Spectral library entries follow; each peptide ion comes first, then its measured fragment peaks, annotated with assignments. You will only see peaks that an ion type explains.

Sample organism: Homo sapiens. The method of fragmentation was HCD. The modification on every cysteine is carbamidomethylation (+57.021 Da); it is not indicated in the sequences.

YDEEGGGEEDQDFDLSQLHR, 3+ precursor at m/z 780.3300
175.120 (817) = y1
244.094 (359) = internal-EGG
251.103 (567) = a2
279.099 (1000) = b2
312.180 (423) = y2
408.142 (213) = b3
425.264 (440) = y3
553.322 (329) = y4
640.356 (771) = y5
753.442 (671) = y6
868.473 (492) = y7
998.503 (220) = y8-NH3
1015.536 (464) = y8
1130.556 (639) = y9
1241.588 (127) = y10-NH3
1258.627 (234) = y10
How sure: high, 99%